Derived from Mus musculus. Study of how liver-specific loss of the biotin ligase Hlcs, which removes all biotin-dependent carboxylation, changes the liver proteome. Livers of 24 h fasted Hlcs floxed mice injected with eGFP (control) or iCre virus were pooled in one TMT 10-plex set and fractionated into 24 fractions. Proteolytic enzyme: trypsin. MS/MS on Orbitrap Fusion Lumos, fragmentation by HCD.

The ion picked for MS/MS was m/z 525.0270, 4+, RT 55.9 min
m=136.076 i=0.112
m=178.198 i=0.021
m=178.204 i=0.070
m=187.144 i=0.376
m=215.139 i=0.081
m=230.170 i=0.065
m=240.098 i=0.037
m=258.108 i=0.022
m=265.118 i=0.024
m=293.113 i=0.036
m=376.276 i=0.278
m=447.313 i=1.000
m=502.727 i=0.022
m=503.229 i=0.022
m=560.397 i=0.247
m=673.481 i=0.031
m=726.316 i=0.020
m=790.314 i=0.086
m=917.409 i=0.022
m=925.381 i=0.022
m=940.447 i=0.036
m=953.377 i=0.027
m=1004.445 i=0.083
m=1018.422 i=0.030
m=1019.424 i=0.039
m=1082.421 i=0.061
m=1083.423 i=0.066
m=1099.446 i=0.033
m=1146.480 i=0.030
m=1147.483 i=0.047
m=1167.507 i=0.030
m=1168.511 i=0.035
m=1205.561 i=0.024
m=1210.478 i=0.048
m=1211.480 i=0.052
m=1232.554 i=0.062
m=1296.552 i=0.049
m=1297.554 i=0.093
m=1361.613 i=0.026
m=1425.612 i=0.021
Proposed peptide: TLNDM(ox)RQEYEQLIAK(tmt)
Assignment confidence: very high, 99%
Close rivals: none close
Mods: oxidation on M5 and a TMT 6/10/11-plex tag on K15; Elemental formula: C87[13C]4H150N23[15N]O30S; Error: +0.7 ppm; Backbone bonds with an ion: 8 of 14; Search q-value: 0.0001; From protein: Keratin, type I cytoskeletal 9 (KRT9, P35527); Residues: 322-336; Taxon: Homo sapiens; Precursor neutral mass: 2096.079 Da
Fragment ions: {"136.076": "imm. Y", "187.144": "a2", "215.139": "b2", "230.170": "tag ion", "240.098": "int. QE-18", "258.108": "int. QE", "265.118": "int. EY-28", "293.113": "int. EY", "376.276": "y1", "447.313": "y2", "502.727": "b8^2+", "503.229": "b8^2+ isotope", "560.397": "y3", "673.481": "y4", "940.447": "b8-64", "1004.445": "b8", "1167.507": "b9", "1168.511": "b9 isotope", "1232.554": "b10-64", "1296.552": "b10"}